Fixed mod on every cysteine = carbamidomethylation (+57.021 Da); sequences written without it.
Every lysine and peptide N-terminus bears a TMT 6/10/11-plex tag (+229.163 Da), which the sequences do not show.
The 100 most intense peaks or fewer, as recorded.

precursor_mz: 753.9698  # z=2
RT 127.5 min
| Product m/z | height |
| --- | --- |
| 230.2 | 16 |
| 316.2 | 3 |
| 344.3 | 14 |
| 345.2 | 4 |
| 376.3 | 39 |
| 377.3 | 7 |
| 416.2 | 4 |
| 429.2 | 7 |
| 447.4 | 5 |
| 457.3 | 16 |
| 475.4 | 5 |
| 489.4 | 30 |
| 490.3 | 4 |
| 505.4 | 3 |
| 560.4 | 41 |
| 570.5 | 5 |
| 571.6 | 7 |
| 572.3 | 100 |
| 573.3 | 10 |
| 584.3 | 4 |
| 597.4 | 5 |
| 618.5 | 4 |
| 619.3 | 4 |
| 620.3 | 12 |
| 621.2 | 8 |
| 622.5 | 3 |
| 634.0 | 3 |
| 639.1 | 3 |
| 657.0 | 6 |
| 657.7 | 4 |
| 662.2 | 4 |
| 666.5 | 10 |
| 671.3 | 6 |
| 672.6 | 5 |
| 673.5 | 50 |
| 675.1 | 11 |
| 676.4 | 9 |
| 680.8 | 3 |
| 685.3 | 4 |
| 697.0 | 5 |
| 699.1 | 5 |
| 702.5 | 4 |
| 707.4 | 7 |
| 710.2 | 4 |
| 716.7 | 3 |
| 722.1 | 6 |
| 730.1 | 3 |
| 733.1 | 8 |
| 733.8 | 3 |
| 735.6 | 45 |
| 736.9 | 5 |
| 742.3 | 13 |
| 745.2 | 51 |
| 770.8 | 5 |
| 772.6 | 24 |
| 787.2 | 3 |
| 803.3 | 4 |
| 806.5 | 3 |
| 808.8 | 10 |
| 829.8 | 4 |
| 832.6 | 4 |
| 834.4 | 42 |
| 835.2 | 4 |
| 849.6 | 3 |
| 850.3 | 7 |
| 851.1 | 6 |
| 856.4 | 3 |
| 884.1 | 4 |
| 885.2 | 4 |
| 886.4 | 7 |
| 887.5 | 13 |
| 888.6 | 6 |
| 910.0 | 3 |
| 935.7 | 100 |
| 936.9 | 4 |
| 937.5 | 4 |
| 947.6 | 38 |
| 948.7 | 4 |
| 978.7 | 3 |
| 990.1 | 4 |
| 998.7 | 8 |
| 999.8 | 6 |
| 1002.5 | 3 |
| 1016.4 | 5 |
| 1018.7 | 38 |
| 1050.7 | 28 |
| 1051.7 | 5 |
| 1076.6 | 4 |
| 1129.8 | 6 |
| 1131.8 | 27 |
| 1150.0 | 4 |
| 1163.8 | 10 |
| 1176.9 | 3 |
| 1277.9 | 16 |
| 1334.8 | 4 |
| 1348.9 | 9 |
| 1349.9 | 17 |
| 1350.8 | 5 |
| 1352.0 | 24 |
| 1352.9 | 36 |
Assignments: 376.3 [y1+], 489.4 [y2+], 560.4 [y3+], 673.5 [y4+], 772.6 [y5+], 935.7 [y6+], 1050.7 [y7+], 1163.8 [y8+], 344.3 [b1+], 457.3 [b2+], 572.3 [b3+], 735.6 [b4+], 834.4 [b5+], 947.6 [b6+], 1018.7 [b7+], 1131.8 [b8+], 316.2 [a1+], 707.4 [a4+], 806.5 [a5+], 745.2 [precursor-H2O++], 377.3 [y1+ M+1], 490.3 [y2+ M+1], 573.3 [b3+ M+1], 948.7 [b6+ M+1], 1051.7 [y7+ M+1]
Interpretation: NLDYVLALK (very high, 99%)
PTMs: only the fixed ones | Chemical formula: C65[13C]8H121N13[15N]2O18 | Theoretical neutral mass: 1505.9223 Da | Error: +1.8 ppm | Species: Paratrimastix pyriformis | Stretches of unproven order: none

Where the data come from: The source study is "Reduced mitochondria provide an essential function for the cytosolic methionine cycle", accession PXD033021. The sample was prepared from Paratrimastix pyriformis. Conditions of this sample: material: cells; tmt channels: differential centrifugation subcellular fractions (LOPIT). The digest was prepared with trypsin. Mass spectrometer Orbitrap Fusion, fragmentation CID. Fragment tolerance: 0.5 m/z.